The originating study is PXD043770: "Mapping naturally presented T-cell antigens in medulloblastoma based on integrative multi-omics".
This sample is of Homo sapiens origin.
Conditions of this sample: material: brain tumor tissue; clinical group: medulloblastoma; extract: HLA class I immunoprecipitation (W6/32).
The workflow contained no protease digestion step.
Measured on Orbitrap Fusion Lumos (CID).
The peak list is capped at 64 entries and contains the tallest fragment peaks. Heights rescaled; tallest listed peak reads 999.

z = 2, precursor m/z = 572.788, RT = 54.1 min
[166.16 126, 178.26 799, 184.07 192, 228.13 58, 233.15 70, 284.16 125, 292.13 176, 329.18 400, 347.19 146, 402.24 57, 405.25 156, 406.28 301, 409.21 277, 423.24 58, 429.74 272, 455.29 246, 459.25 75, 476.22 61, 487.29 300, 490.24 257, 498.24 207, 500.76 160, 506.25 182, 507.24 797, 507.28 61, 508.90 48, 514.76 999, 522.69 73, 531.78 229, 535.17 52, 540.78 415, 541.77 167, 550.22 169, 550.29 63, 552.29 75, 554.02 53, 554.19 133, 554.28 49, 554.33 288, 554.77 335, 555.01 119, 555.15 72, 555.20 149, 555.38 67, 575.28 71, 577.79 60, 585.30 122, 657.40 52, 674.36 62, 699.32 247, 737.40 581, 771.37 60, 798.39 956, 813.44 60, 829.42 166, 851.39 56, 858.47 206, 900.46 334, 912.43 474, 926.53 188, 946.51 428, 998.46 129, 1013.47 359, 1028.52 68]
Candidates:
* KFFEM[+15.9949]VNTI, firm, 99%
Mods: oxidation on M5
Monoisotopic mass: 1143.5634 Da
Matched intensity: 29%
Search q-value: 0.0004
Protein: Mitogen-activated protein kinase kinase kinase 5 (MAP3K5, Q99683)
Location: 645-653
Observed mass: 1143.561 Da
Residues the ladder does not order: K1-F3
Annotated peaks: 233.15 y2, 329.18 y3-H2O, 347.19 y3, 423.24 b3, 498.24 b8-H2O++, 507.24 b8++, 552.29 b4, 575.28 y5-H2O, 699.32 b5, 798.39 b6, 851.39 y7-H2O, 912.43 b7, 998.46 y8-H2O, 1013.47 b8
Probable co-eluting peptide: AQYKFVYQV (2+, m/z 573.30): 409.21 y3, 737.40 b6, 900.46 b7, 946.51 y7, 1028.52 b8